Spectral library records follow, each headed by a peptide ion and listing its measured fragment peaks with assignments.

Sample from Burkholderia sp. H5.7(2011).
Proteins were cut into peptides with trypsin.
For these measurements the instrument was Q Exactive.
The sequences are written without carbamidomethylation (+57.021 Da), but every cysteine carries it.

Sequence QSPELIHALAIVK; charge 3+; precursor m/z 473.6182
peak(101.071, 214) <a1>
peak(103.040, 234)
peak(110.072, 999) <Imm-H>
peak(120.081, 214)
peak(126.055, 626)
peak(129.102, 854) <y1-18>
peak(130.087, 914) <y1-17>
peak(133.086, 161)
peak(136.076, 75)
peak(143.082, 85)
peak(143.118, 263)
peak(147.113, 993) <y1>
peak(154.050, 104)
peak(157.097, 104) <SP-28 internal>
peak(157.134, 90) <AL-28 internal>
peak(170.093, 397)
peak(171.077, 816)
peak(171.113, 81)
peak(175.122, 151)
peak(185.093, 100) <SP internal>
peak(185.128, 142) <AL internal>
peak(187.144, 85)
peak(188.103, 374) <a2>
peak(198.088, 420) <b2-18>
peak(199.072, 270) <b2-17>
peak(199.108, 234) <PE-28 internal>
peak(199.180, 180)
peak(203.103, 71)
peak(209.103, 115) <HA internal>
peak(215.139, 111) <EL-28 internal>
peak(216.098, 197) <b2>
peak(227.103, 672) <PE internal>
peak(228.134, 77)
peak(228.171, 83) <y2-18>
peak(243.135, 109) <EL internal>
peak(246.181, 528) <y2>
peak(251.150, 75) <IH internal>
peak(256.166, 173) <ALA internal>
peak(278.114, 76)
peak(281.671, 82)
peak(295.668, 280)
peak(296.123, 96) <b3-17>
peak(298.213, 70) <LAI internal>
peak(322.185, 147) <IHA internal>
peak(331.187, 147)
peak(340.187, 557) <PEL internal>
peak(359.267, 118) <y3>
peak(369.250, 113) <ALAI internal>
peak(376.245, 741) <y7^2>
peak(387.729, 179)
peak(393.224, 204) <HALA internal>
peak(394.208, 349) <b7-18^2>
peak(395.916, 75)
peak(401.920, 573) <y11^3>
peak(423.249, 470)
peak(424.180, 190) <b4-18>
peak(425.169, 82) <b4-17>
peak(425.274, 97)
peak(429.727, 513) <b8-18^2>
peak(430.302, 256) <y4>
peak(432.787, 195) <y8^2>
peak(442.278, 77)
peak(453.274, 179) <PELI internal>
peak(465.791, 94)
peak(467.614, 249) <parent-18^3>
peak(475.230, 98)
peak(478.314, 77)
peak(486.269, 401) <b9-18^2>
peak(489.330, 224) <y9^2>
peak(506.308, 347)
peak(509.273, 76)
peak(521.788, 712) <b10-18^2>
peak(537.266, 395) <b5-18>
peak(543.388, 278) <y5>
peak(544.847, 170) <y10-18^2>
peak(553.852, 214) <y10^2>
peak(564.324, 75)
peak(582.773, 75)
peak(590.328, 120) <PELIH internal>
peak(602.378, 411) <y11^2>
peak(605.376, 180)
peak(614.427, 653) <y6>
peak(619.393, 157)
peak(639.312, 76)
peak(650.353, 339) <b6-18>
peak(659.362, 101)
peak(661.367, 138) <PELIHA internal>
peak(676.384, 70)
peak(699.305, 130)
peak(748.427, 100)
peak(751.483, 671) <y7>
peak(774.448, 151)
peak(812.389, 103)
peak(845.488, 486)
peak(864.566, 198) <y8>
peak(949.446, 83)
peak(958.572, 219)
peak(977.646, 142) <y9>
peak(1042.561, 78) <b10-18>
peak(1043.553, 91) <b10-17>
Conf.: high, 99%

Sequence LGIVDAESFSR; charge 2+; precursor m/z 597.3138
peak(84.045, 25) <Imm-E-18>
peak(84.082, 42)
peak(86.097, 999) <Imm-L/I>
peak(101.072, 17)
peak(102.056, 16) <Imm-E>
peak(110.072, 27)
peak(115.087, 19)
peak(120.081, 68) <Imm-F>
peak(129.103, 95)
peak(130.087, 11)
peak(136.076, 36)
peak(143.118, 88) <a2>
peak(147.113, 16)
peak(158.093, 13) <y1-17>
peak(159.077, 13)
peak(159.092, 11)
peak(169.098, 15)
peak(171.113, 117) <b2>
peak(175.120, 68) <y1>
peak(183.113, 12)
peak(185.165, 102) <IV-28 internal>
peak(187.108, 26) <VD-28 internal>
peak(187.144, 24)
peak(197.130, 15)
peak(199.180, 21)
peak(200.141, 16)
peak(201.088, 13) <AE internal>
peak(207.114, 15)
peak(207.722, 11)
peak(207.746, 15)
peak(213.161, 30) <IV internal>
peak(215.102, 22) <VD internal>
peak(215.140, 11)
peak(225.160, 15)
peak(239.176, 42)
peak(245.126, 15) <y2-17>
peak(256.202, 15) <a3>
peak(262.152, 21) <y2>
peak(270.182, 23) <GIV internal>
peak(272.172, 29)
peak(284.197, 208) <b3>
peak(286.141, 19) <VDA internal>
peak(300.156, 12)
peak(303.676, 14)
peak(338.136, 14)
peak(355.272, 40) <a4>
peak(357.179, 16)
peak(383.267, 12) <b4>
peak(385.212, 14) <GIVD internal>
peak(392.193, 12) <y3-17>
peak(409.220, 19) <y3>
peak(479.231, 13) <y4-17>
peak(496.252, 135) <y4>
peak(519.789, 18)
peak(607.283, 12) <y5-18>
peak(625.294, 119) <y5>
peak(696.333, 307) <y6>
peak(793.354, 17) <y7-18>
peak(794.339, 20) <y7-17>
peak(811.359, 677) <y7>
peak(892.419, 16) <y8-18>
peak(893.445, 21)
peak(910.427, 503) <y8>
peak(1023.518, 37) <y9>
peak(1029.545, 21)
peak(1080.533, 144) <y10>
Conf.: high, 99%

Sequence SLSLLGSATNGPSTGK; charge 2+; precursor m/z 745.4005
peak(173.129, 335) <a2>
peak(201.123, 342) <b2>
peak(204.135, 63) <y2>
peak(270.145, 394) <b3-18>
peak(288.155, 261) <b3>
peak(303.681, 207)
peak(355.235, 59)
peak(383.228, 431) <b4-18>
peak(401.241, 73) <b4>
peak(489.266, 81) <y5>
peak(546.288, 256) <y6>
peak(761.373, 163) <y8>
peak(832.405, 99) <y9>
peak(919.448, 179) <y10>
peak(958.451, 176) <y11-18>
peak(976.471, 999) <y11>
peak(1089.558, 400) <y12>
peak(1289.659, 71) <y14>
Conf.: high, 99%

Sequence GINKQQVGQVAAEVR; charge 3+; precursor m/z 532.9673
peak(110.072, 49)
peak(129.066, 70)
peak(129.103, 224)
peak(130.087, 37)
peak(136.076, 322)
peak(143.118, 865) <a2>
peak(147.113, 58)
peak(158.093, 54) <y1-17>
peak(169.062, 38)
peak(171.113, 216) <b2>
peak(175.119, 322) <y1>
peak(178.054, 81)
peak(183.113, 53)
peak(186.088, 147) <GQ internal>
peak(197.129, 133)
peak(204.134, 37)
peak(209.093, 37)
peak(215.140, 620)
peak(225.122, 56)
peak(226.120, 78)
peak(228.135, 41) <IN internal>
peak(240.135, 63)
peak(243.133, 254)
peak(249.161, 99)
peak(257.161, 94) <a3>
peak(272.125, 41) <AAE internal>
peak(274.188, 368) <y2>
peak(275.172, 44)
peak(277.156, 62)
peak(279.673, 80)
peak(285.156, 134) <b3>
peak(304.164, 74)
peak(335.188, 40) <b6^2>
peak(338.212, 55)
peak(339.210, 42)
peak(354.706, 60)
peak(355.209, 117)
peak(356.219, 50)
peak(368.194, 38)
peak(370.725, 47)
peak(371.198, 80)
peak(385.219, 59) <y3-18>
peak(386.205, 41) <y3-17>
peak(403.232, 106) <y3>
peak(411.251, 88)
peak(411.751, 247)
peak(413.245, 44)
peak(432.257, 189)
peak(468.287, 37)
peak(474.268, 367) <y4>
peak(476.747, 57)
peak(477.259, 42) <b9^2>
peak(484.286, 108)
peak(499.265, 54) <NKQQ internal>
peak(503.281, 48)
peak(523.808, 354)
peak(541.313, 91) <b5>
peak(545.303, 999) <y5>
peak(546.331, 313)
peak(547.354, 52)
peak(558.337, 52)
peak(568.789, 96)
peak(598.334, 62)
peak(613.332, 426)
peak(624.306, 45)
peak(631.339, 37)
peak(644.374, 504) <y6>
peak(651.362, 43) <b6-18>
peak(652.346, 75) <b6-17>
peak(655.349, 39)
peak(669.370, 219) <b6>
peak(672.382, 36)
peak(681.358, 37)
peak(684.409, 67)
peak(708.406, 276)
peak(709.409, 554)
peak(712.401, 362)
peak(713.890, 44) <y13^2>
peak(714.396, 60) <y13^2 13C>
peak(732.384, 42)
peak(751.407, 41) <b7-17>
peak(755.407, 66) <y7-17>
peak(768.442, 61) <b7>
peak(771.402, 69)
peak(772.435, 148) <y7>
peak(783.408, 66)
peak(789.413, 231)
peak(811.463, 47)
peak(812.430, 151) <y8-17>
peak(821.496, 189)
peak(822.494, 647)
peak(825.458, 74) <b8>
peak(829.455, 435) <y8>
peak(888.481, 56)
peak(928.513, 63) <y9>
peak(936.491, 41) <b9-17>
peak(953.511, 90) <b9>
peak(1039.543, 36) <y10-17>
peak(1056.583, 74) <y10>
peak(1184.628, 41) <y11>
Conf.: high, 99%